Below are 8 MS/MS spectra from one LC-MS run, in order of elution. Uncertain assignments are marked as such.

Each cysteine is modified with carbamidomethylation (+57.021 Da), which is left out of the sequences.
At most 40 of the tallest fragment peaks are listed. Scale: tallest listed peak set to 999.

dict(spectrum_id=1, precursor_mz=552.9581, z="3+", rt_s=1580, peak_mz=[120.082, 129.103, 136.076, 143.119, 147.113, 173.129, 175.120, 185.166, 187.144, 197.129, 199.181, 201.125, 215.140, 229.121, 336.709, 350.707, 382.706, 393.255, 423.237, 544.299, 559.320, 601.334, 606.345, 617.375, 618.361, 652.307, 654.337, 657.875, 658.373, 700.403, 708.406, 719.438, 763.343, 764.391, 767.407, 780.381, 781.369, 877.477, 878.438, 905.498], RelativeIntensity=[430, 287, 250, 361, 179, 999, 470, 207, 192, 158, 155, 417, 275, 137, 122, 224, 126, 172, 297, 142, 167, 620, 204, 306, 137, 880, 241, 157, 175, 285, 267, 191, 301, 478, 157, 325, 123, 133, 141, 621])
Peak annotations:
mz,ion
120.08,immonium F
175.12,y1
185.17,a2
382.71,b6^2
423.24,y3
617.38,b5
652.31,y6
700.40,b6-CH4SO
763.34,y7-NH3
877.48,b7
ID: VIK(+14.02)DFM(+15.99)IQGGDFTR [0.30]; else VIKD(+14.02)FM(+15.99)IQGGDFTR [0.05]
Too few site-determining ions to place the modification firmly.

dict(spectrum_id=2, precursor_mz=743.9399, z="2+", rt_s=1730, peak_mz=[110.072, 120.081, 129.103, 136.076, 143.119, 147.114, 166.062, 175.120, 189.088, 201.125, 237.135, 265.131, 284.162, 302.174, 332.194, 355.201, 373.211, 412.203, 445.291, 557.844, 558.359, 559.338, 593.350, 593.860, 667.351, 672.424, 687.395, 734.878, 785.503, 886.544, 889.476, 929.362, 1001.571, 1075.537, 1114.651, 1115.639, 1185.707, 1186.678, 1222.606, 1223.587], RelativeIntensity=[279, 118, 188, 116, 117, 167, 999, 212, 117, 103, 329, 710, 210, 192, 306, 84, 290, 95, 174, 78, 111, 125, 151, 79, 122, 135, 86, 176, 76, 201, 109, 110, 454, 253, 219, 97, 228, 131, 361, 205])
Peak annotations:
mz,ion
175.12,y1
189.09,b2
284.16,b3-H2O
302.17,b3
355.20,b4-H2O
373.21,b4
445.29,y3
557.84,y9^2
559.34,y4
593.35,y10^2
672.42,y5
785.50,y6
886.54,y7
1001.57,y8
1114.65,y9
1185.71,y10
ID: TSIAIDTIINQK(+14.02)R [0.90]
Precursor mass error: +9.2 ppm | Intensity explained: 35% | Source protein: ATP synthase F(1) complex subunit alpha, mitochondrial (ATP5F1A, P25705)

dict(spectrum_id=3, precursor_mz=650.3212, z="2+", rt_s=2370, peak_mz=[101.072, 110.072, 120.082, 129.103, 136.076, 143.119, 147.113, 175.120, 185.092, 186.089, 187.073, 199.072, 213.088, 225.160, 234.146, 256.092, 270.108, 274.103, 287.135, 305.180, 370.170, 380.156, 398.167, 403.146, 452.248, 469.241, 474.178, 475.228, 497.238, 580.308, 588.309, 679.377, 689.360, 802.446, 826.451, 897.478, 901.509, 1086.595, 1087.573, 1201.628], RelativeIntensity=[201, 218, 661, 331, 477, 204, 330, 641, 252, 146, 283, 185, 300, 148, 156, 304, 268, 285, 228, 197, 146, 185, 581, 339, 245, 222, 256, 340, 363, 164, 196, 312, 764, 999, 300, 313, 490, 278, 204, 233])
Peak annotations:
mz,ion
101.07,immonium Q
120.08,immonium F
129.10,y1-H2O
147.11,y1
199.07,b2-H2O
234.15,y2
256.09,b3-H2O
274.10,b3
305.18,y3
403.15,b4
452.25,y4
474.18,b5
580.31,y5
679.38,y6
826.45,y7
897.48,y8
ID: (+27.99)-STGEAFVQFASK [0.90]
Precursor mass error: +10.4 ppm | Intensity explained: 36% | Source protein: Heterogeneous nuclear ribonucleoprotein H3 (HNRNPH3, P31942)

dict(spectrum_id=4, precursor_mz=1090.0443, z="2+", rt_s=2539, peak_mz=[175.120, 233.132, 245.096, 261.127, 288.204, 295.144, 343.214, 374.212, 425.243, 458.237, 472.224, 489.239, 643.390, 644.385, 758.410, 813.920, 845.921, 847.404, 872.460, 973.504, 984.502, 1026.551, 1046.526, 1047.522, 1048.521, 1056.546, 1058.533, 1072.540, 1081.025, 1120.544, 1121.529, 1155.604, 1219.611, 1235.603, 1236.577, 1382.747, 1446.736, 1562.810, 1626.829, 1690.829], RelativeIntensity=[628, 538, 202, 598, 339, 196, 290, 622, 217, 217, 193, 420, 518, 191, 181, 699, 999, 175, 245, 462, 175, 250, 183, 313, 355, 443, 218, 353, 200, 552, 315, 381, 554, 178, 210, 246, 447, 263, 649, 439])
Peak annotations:
mz,ion
175.12,y1
233.13,a2
261.13,b2
288.20,y2
374.21,b3
425.24,b4-CH4SO
489.24,b4
643.39,y6
758.41,y7
845.92,y16^2
872.46,y8
973.50,y9
1081.03,precursor-H2O^2
1235.60,y11
1690.83,y16
ID: M(+15.99)LLDPMGGIVM(+31.99)TNDGNAILR [0.85]
Precursor mass error: +11.8 ppm | Intensity explained: 45% | Source protein: T-complex protein 1 subunit gamma (CCT3, P49368)

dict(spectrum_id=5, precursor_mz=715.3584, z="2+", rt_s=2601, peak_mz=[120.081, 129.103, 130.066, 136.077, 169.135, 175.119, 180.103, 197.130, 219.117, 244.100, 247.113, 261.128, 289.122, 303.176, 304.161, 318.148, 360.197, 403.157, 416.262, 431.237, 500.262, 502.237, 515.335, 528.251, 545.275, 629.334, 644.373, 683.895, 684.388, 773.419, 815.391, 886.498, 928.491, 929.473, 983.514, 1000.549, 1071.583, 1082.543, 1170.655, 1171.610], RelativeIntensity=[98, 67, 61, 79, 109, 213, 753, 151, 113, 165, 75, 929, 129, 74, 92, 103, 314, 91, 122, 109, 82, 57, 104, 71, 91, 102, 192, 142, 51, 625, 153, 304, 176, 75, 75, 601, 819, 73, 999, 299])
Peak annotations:
mz,ion
175.12,y1
261.13,a2
289.12,b2
304.16,y2
403.16,b3
502.24,b4
629.33,y5
815.39,y7
928.49,y8
ID: (+27.99)-IM(+15.99)NVIGEPIDER [0.40]

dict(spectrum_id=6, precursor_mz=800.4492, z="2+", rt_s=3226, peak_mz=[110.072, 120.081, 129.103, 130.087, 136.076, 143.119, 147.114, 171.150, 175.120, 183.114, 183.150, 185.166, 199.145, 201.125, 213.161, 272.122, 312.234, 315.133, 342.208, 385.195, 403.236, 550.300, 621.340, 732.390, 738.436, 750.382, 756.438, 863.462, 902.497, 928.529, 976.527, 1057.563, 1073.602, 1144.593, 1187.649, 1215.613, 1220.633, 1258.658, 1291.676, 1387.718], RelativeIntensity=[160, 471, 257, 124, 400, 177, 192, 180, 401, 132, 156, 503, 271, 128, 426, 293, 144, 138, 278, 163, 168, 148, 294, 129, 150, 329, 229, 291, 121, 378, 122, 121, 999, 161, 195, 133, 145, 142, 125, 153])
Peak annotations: nothing assigned
ID: unidentified

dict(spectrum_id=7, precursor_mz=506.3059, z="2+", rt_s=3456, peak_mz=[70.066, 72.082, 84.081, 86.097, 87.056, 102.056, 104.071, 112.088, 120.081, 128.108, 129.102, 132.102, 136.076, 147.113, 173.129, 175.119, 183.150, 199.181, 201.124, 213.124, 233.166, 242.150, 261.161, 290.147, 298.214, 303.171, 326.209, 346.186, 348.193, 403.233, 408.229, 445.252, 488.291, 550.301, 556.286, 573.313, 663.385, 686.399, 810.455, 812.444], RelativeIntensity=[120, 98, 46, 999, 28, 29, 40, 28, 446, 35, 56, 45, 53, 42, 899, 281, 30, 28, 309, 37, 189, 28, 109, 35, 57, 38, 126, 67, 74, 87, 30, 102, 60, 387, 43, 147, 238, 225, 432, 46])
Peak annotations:
mz,ion
72.08,immonium V
86.10,immonium L/I
87.06,immonium N
112.09,immonium R-NH3
175.12,y1
213.12,b2
298.21,a3
326.21,b3
346.19,y3
445.25,y4
556.29,y5-NH3
573.31,y5
686.40,y6
ID: (+27.99)-LAILQVGNR [0.90]
Precursor mass error: +9.8 ppm | Intensity explained: 36% | Source protein: C-1-tetrahydrofolate synthase, cytoplasmic (MTHFD1, P11586)

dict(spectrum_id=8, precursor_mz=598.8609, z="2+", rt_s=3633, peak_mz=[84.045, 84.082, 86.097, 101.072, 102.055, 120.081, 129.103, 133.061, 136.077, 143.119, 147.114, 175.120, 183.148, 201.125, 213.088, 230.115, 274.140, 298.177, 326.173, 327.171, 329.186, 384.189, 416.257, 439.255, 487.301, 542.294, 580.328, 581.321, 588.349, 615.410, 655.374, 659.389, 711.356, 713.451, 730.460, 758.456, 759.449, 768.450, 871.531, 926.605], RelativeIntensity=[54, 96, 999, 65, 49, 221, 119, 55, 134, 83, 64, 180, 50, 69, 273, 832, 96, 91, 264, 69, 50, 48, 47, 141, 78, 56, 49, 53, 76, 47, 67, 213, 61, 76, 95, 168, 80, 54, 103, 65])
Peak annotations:
mz,ion
86.10,immonium L/I
175.12,y1
213.09,b2
298.18,a3
326.17,b3
416.26,y4
439.26,b4
487.30,y5
588.35,y6
659.39,y7
758.46,y8
871.53,y9
ID: (+27.99)-SPILVATAVAAR [0.85]
Precursor mass error: +12.3 ppm | Intensity explained: 48%

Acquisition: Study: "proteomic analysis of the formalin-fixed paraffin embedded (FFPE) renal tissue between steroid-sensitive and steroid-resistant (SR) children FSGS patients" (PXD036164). The specimen is from Homo sapiens. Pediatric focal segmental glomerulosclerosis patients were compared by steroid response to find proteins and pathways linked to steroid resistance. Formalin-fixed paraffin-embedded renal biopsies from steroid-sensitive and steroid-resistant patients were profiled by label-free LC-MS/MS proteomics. The sample: material: kidney biopsy, formalin-fixed paraffin-embedded; clinical group: focal segmental glomerulosclerosis (children). Enzymatic digestion was performed using trypsin. Peptides were fragmented with HCD and the spectra were recorded on Q Exactive HF.